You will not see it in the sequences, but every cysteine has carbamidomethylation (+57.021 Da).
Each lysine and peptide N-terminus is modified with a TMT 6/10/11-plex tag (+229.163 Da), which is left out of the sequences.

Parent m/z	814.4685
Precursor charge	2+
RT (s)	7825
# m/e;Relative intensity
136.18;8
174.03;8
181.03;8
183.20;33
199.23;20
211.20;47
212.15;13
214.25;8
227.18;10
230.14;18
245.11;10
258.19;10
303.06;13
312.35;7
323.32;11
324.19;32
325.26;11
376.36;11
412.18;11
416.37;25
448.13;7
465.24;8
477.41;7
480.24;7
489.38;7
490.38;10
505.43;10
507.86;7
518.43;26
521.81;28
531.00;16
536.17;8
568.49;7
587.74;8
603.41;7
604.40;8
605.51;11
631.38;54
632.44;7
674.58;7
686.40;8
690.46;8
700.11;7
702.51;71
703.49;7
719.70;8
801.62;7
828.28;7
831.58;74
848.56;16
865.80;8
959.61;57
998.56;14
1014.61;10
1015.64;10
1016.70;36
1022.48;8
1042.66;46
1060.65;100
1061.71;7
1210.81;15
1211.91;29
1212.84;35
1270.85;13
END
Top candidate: CGAIAEQTPILLL
How sure: 0.99
Elemental formula: C70[13C]4H127N16[15N]O21S; Precursor error: +0.4 ppm; Explained intensity: 42%; Source protein: Leucine-rich PPR motif-containing protein, mitochondrial (LRPPRC, P42704); Location: 1277-1289; Taxon: Homo sapiens; Observed mass: 1626.922 Da; Peptide ends: one end was not made by the enzyme
Peak annotations: 1060.65 b8+, 831.58 b6+, 702.51 b5+, 959.61 b7+, 631.38 b4+, 1042.66 b8-H2O+, 518.43 b3+, 1270.85 b10+, 490.38 a3+, 1061.71 b8+ isotope, 703.49 b5+ isotope, 674.58 a5+, 568.49 y5+, 603.41 a4+, 632.44 b4+ isotope

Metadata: The sample was prepared from Homo sapiens. Protease used: trypsin. The fragmentation method was HCD, and the measurements were made on Orbitrap Fusion. Fragment tolerance: 0.5 m/z.